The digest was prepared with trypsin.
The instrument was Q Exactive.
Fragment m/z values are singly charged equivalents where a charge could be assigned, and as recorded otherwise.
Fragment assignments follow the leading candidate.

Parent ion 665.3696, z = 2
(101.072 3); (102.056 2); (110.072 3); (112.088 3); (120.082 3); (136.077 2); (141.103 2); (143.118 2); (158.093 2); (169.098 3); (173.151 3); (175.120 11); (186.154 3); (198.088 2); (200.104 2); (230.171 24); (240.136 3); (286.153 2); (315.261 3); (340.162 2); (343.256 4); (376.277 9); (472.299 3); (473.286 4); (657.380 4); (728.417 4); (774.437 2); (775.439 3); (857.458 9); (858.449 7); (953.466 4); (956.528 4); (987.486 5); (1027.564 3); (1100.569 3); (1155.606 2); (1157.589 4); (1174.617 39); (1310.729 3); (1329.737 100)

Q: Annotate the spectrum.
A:
175.120,y1 +R
473.286,y4 +VAQ
858.449,y8
987.486,y9 +E
343.256,b1 +(tmt)-L
472.299,b2 +E
657.380,b4 +GQ
728.417,b5 +A
857.458,b6 +E
956.528,b7 +V
1027.564,b8 +A
158.093,y1-NH3
286.153,y2-NH3
315.261,a1
1329.737,precursor
101.072,Q immonium
102.056,E immonium
112.088,R-NH3 immonium
230.171,intact tag

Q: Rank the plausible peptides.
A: (tmt)-LEGQAEVAQR [very strong, 99%]

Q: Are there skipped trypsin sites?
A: Zero missed sites.